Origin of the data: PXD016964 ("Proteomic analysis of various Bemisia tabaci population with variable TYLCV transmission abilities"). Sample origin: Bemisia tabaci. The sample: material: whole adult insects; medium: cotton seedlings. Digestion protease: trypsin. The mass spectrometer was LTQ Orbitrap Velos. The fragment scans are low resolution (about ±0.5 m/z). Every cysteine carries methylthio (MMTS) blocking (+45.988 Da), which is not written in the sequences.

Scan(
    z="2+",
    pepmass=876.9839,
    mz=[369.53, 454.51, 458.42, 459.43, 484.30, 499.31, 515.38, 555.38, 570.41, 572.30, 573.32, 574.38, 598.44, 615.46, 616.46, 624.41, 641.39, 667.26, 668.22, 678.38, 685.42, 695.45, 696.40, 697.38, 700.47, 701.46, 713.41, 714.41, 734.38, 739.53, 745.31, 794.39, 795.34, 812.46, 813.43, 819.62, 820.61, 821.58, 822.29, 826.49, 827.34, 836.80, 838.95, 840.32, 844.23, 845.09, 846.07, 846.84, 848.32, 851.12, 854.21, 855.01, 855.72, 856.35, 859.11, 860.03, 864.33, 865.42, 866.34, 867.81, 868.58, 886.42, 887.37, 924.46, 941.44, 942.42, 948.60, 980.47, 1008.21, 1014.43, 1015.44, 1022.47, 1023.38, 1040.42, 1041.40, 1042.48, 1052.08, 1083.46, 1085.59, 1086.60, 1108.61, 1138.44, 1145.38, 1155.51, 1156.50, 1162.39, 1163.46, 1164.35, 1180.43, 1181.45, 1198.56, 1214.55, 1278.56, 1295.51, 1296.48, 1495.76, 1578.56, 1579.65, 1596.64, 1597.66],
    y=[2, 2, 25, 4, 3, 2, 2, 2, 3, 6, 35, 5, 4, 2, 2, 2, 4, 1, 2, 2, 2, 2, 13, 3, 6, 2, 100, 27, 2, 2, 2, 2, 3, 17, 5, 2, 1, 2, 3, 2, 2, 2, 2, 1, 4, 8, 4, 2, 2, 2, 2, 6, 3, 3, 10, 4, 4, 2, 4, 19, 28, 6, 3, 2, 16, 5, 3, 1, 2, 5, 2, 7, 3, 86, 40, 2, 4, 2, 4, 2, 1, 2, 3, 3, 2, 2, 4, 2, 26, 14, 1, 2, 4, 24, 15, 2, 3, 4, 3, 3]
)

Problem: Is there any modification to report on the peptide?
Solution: No modification to report.

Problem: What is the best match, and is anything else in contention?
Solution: RTGAIVDVPVGDDILGR
Reliability: very strong, 99%

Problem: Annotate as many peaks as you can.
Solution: y4 at 458.42, y4 isotope at 459.43, a6 at 570.41, y5 at 573.32, y5 isotope at 574.38, b6 at 598.44, b7-NH3 at 696.40, b7-NH3 isotope at 697.38, b7 at 713.41, b7 isotope at 714.41, b8-NH3 at 795.34, b8 at 812.46, b8 isotope at 813.43, y8-H2O at 826.49, p-H2O++ at 867.81, y9 at 941.44, y9 isotope at 942.42, y10-H2O at 1022.47, y10-H2O isotope at 1023.38, y10 at 1040.42, y10 isotope at 1041.40, y11 at 1155.51, y11 isotope at 1156.50, b12-NH3 at 1163.46, b12-NH3 isotope at 1164.35, b12 at 1180.43, b12 isotope at 1181.45, b13-NH3 at 1278.56, b13 at 1295.51, b13 isotope at 1296.48, y15 at 1495.76

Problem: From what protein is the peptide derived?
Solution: ATP synthase subunit alpha (BEMITA_LOCUS592, A0A9N9ZZH8), residues 131 to 147.

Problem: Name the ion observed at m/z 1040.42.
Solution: The peak at m/z 1040.42 is assigned to y10, which represents the last 10 residues (VPVGDDILGR), charge 1+.

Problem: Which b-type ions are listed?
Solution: b6, b7, b8, b12 and b13.

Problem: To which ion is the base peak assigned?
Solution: At m/z 713.41: b7, corresponding to the first 7 residues (RTGAIVD), charge 1+.